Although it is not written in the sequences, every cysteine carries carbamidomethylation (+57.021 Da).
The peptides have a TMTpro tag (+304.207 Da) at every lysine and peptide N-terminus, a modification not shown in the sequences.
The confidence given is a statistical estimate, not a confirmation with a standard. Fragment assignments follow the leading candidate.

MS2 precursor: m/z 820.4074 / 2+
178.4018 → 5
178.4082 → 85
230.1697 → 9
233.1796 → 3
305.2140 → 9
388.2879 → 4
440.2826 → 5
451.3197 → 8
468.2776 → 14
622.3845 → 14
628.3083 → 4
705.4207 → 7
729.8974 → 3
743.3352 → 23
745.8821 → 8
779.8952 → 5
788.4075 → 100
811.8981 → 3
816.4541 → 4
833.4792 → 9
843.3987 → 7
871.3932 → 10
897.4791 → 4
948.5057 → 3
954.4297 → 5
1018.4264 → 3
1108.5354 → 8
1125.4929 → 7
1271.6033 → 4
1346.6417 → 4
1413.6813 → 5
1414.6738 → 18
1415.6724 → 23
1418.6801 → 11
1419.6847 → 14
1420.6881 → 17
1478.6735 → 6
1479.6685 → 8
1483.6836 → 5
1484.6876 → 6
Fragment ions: 305.2140 = cleaved tag; 440.2826 = a1+; 451.3197 = y1+; 468.2776 = b1+; 622.3845 = y3+; 628.3083 = b2+; 705.4207 = y4-CH4SO+; 743.3352 = b3+; 788.4075 = p-CH4SO++; 811.8981 = p-NH3++; 833.4792 = y5-CH4SO+; 843.3987 = a4+; 871.3932 = b4+; 897.4791 = y5+; 948.5057 = y6-CH4SO+; 954.4297 = b5-CH4SO+; 1018.4264 = b5+; 1108.5354 = y7-CH4SO+; 1125.4929 = b7-CH4SO+
Match: YCDQM(ox)GNK
Certainty: high
Elemental formula: C56[13C]14H112N14[15N]4O22S2
Monoisotopic mass: 1638.7991 Da
Matched intensity: 50%
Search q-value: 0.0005
Protein match: Serine/threonine-protein phosphatase 5 (PPP5C, P53041)
Organism: Homo sapiens
Observed mass: 1638.800 Da
Specificity: one end was not made by the enzyme
Order not fixed by the main ion series: G6-N7

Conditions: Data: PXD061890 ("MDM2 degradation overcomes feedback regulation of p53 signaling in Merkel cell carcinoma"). This sample is of Homo sapiens origin. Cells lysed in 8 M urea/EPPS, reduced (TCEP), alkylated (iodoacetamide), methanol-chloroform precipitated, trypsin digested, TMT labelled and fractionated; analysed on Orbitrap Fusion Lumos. Proteolytic enzyme: trypsin. Spectra were acquired by HCD fragmentation; the instrument was Orbitrap Fusion Lumos.